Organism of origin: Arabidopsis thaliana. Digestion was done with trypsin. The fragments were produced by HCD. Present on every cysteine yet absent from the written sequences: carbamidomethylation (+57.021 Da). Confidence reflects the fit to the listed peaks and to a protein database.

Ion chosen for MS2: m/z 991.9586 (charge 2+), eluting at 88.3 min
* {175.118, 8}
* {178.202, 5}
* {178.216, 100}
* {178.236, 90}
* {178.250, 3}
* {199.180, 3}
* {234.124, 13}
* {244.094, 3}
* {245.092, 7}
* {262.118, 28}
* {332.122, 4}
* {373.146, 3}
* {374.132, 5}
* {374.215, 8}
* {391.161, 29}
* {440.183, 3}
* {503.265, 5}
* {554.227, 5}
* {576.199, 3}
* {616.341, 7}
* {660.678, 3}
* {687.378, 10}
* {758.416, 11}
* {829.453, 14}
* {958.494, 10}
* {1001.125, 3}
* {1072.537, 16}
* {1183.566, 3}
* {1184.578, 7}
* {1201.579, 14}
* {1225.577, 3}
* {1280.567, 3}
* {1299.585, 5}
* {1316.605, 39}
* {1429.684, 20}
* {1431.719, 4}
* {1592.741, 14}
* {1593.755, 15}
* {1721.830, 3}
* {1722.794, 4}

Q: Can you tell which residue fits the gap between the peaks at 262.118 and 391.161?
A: Difference 129.043, in line with glutamate (E) (residue mass 129.043).

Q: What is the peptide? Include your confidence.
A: NFEYIDENEAAALEAQR, secure

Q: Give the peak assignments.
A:
ion	m/z
y1	175.118
y3	374.215
y5	616.341
y6	687.378
y7	758.416
y8	829.453
y9	958.494
y10	1072.537
y11	1201.579
y12	1316.605
y13	1429.684
y14	1592.741
b2	262.118
b3	391.161
b4	554.227
y11-H2O	1183.566
y12-NH3	1299.585
b2-NH3	245.092
b3-H2O	373.146
b3-NH3	374.132
a2	234.124
internal EN	244.094
internal FEY	440.183
y14 M+1	1593.755

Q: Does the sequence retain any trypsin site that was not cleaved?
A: There are none.

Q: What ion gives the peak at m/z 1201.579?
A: The ion observed at m/z 1201.579 is y11. It represents the last 11 residues (ENEAAALEAQR), charge 1+.